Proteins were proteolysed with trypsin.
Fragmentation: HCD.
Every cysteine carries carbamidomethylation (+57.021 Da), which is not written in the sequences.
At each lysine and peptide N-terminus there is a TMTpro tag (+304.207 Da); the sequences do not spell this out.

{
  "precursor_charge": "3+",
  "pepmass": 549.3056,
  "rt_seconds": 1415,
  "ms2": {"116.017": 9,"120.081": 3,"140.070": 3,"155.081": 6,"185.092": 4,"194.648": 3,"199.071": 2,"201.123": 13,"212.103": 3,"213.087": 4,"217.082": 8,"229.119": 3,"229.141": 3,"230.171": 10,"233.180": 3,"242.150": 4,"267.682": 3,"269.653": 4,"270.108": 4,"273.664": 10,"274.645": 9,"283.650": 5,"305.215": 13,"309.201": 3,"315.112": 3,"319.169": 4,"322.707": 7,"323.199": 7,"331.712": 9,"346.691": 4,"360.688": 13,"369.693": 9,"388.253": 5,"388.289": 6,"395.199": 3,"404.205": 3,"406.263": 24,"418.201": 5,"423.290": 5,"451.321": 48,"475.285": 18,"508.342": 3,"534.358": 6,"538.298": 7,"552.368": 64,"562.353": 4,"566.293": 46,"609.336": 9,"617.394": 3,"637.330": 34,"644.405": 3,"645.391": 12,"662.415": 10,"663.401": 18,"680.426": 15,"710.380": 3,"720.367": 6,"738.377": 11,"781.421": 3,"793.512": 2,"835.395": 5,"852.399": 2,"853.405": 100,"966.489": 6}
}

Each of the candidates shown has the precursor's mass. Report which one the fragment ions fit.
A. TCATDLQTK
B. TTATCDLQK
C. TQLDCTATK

Answer: A, TCATDLQTK. A count of matched b and y ions gives 10 for A, 2 for B and 3 for C.

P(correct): 0.99
Marked peaks: 853.405 -> b5; 552.368 -> y2; 451.321 -> y1; 566.293 -> b2; 637.330 -> b3; 406.263 -> b1; 663.401 -> y3-NH3; 680.426 -> y3; 201.123 -> internal-DL-CO; 305.215 -> cleaved tag; 738.377 -> b4; 662.415 -> y3-H2O; 331.712 -> y3-H2O 2+; 609.336 -> a3; 217.082 -> internal-TD; 538.298 -> a2; 720.367 -> b4-H2O; 966.489 -> b6; 534.358 -> y2-H2O; 835.395 -> b5-H2O; 388.253 -> y4-H2O 2+; 242.150 -> internal-LQ; 710.380 -> a4; 267.682 -> y2-H2O 2+; 229.119 -> internal-DL; 793.512 -> y4; 199.071 -> internal-TD-H2O